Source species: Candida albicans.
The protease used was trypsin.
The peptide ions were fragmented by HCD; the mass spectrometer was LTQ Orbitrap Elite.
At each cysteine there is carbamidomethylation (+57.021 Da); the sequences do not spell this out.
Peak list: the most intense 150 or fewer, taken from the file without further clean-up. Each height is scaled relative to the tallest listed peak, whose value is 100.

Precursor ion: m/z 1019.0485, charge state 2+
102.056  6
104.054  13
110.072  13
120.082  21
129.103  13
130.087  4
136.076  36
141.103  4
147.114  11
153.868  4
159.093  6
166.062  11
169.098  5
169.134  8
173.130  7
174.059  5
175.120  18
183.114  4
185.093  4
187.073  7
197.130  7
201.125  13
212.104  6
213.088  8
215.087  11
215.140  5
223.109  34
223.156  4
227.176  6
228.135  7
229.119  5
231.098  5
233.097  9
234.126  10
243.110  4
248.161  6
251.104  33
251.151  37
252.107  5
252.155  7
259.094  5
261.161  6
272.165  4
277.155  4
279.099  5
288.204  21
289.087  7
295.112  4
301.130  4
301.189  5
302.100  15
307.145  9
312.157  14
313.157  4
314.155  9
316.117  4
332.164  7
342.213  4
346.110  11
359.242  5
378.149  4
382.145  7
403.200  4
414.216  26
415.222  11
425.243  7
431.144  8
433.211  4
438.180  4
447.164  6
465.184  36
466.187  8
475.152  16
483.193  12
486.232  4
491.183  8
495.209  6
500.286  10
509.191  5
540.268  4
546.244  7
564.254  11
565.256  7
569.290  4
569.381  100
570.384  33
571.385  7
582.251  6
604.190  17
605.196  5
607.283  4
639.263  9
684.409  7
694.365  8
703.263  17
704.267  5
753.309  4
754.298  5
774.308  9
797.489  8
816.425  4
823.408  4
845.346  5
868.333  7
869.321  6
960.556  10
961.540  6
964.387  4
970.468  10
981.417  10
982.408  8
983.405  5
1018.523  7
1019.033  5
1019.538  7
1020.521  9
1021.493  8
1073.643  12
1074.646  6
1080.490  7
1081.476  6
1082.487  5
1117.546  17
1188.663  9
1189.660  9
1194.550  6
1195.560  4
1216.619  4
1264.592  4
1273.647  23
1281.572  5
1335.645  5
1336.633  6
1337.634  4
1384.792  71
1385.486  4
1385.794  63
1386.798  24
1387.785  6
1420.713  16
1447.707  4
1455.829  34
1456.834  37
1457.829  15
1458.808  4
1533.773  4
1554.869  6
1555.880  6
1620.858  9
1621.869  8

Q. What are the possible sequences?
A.
1) SYMTVAPVDLYLDPIALR, secure, 99%

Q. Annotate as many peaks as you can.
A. 104.054 is immonium M | 136.076 is immonium Y | 141.103 is int AP-CO | 169.098 is int AP | 169.134 is int PV-CO | 173.130 is int TV-CO | 175.120 is y1 | 183.114 is int TV-H2O | 185.093 is int DP-CO | 197.130 is int PV | 201.125 is int TV | 213.088 is int DP | 223.109 is a2 | 229.119 is int DL | 233.097 is b2-H2O | 251.104 is b2 | 252.107 is b2 isotope | 277.155 is int LY | 288.204 is y2 | 295.112 is int YM | 312.157 is int PVD | 313.157 is int PVD isotope | 314.155 is int MTV-H2O | 332.164 is int MTV | 342.213 is y3-NH3 | 359.242 is y3 | 382.145 is b3 | 425.243 is int PVDL | 465.184 is b4-H2O | 466.187 is b4-H2O isotope | 483.193 is b4 | 564.254 is b5-H2O | 565.256 is b5-H2O isotope | 569.381 is y5 | 570.384 is y5 isotope | 571.385 is y5 2nd isotope | 684.409 is y6 | 797.489 is y7 | 960.556 is y8 | 1073.643 is y9 | 1074.646 is y9 isotope | 1188.663 is y10 | 1189.660 is y10 isotope | 1384.792 is y12 | 1385.794 is y12 isotope | 1386.798 is y12 2nd isotope | 1455.829 is y13 | 1456.834 is y13 isotope | 1457.829 is y13 2nd isotope